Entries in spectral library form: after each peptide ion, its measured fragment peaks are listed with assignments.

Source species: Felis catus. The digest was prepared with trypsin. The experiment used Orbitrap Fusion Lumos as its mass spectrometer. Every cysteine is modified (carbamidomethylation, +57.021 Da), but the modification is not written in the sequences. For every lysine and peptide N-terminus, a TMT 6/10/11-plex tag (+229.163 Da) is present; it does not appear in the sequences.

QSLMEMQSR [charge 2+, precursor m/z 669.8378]
-----
101.177,16
104.052,55 immonium M
107.261,18
107.765,18
110.071,43
123.102,20
123.323,22
123.817,23
136.075,57
137.735,25
144.320,20
146.796,23
158.092,41 y1-NH3
175.118,66 y1
185.663,26
196.678,28
230.170,291 whole tag
232.676,26
287.509,25
297.975,31
330.233,30 a1
343.251,41
358.228,41 b1
376.273,69
430.701,32
445.261,45 b2
521.247,40 y4
530.343,33 a3
532.365,151
532.744,32
540.335,34 b3-H2O
558.345,41 b3
559.325,53
573.348,28
601.393,32
602.833,37
628.347,49
637.870,1000
642.652,33
647.390,49
660.833,54 prec-H2O^2
662.360,40
689.382,69 b4
692.357,35
692.916,33
743.377,87
807.377,44
818.425,129 b5
870.284,33
894.425,35 y7
932.484,62
949.465,45 b6
981.444,94 y8
1109.502,38
1117.599,58
1120.611,57
1180.551,86
1181.536,55
1182.552,90
1183.550,109
-----
Confidence in the match: almost certain

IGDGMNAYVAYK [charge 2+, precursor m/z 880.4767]
-----
103.899,48
108.175,62
110.071,357
119.835,76
120.080,84
122.498,73
135.921,64
136.075,138 immonium Y
136.198,65
138.054,118
163.672,67
164.841,73
168.065,102
175.118,128
178.239,241
220.256,87
230.170,1000 whole tag
315.259,213 a1
332.654,105
340.159,86
343.254,255 b1
376.276,546 y1
379.852,94
393.482,91
515.303,662 b3
531.286,111
539.337,327 y2
569.240,106
610.376,465 y3
613.388,477
659.391,142
703.367,162 b5
709.445,276 y4
817.406,358 b6
834.981,94
848.456,148
864.091,123
871.470,170 prec-H2O^2
871.961,154 prec-NH3^2
872.507,248 y5
888.445,372 b7
961.022,105
1023.506,173 a8
1051.508,430 b8
1150.574,351 b9
1160.091,98
1221.614,296 b10
1245.646,364 y9
1340.720,117
1417.691,164 y11
1601.808,185
1602.818,254
1605.826,116
-----
Confidence in the match: almost certain